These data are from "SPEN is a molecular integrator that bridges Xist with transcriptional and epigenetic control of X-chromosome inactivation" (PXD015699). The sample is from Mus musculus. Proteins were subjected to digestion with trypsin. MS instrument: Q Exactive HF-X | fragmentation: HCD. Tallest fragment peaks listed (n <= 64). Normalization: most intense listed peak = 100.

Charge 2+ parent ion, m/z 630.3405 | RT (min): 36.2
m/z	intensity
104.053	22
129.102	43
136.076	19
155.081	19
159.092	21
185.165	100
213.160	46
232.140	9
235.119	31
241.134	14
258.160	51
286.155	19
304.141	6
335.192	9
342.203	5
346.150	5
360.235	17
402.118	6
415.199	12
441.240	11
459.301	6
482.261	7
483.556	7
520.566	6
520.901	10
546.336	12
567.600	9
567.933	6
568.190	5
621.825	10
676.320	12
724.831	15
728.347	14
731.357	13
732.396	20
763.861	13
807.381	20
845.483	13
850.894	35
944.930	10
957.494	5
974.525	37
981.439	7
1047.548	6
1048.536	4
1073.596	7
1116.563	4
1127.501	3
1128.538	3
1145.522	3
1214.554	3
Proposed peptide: WVEISNEVRK
How sure: very likely, 90%
Other candidates: none
Modified residues: none; Chemical formula: C56H90N16O17; Calculated mass: 1258.6670 Da; Mass error: -0.4 ppm; Backbone bonds with an ion: 4 of 9; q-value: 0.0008; Taxon: Mus musculus; Order taken from the database: S5-K10
What each peak is: 258.160 (a2), 129.102 (y1-H2O), 974.525 (y8), 159.092 (imm(W)), 732.396 (y6), 286.155 (b2), 845.483 (y7), 415.199 (b3), 621.825 (precursor-NH3^2+), 1073.596 (y9), 957.494 (y8-NH3), 342.203 (internal VEI)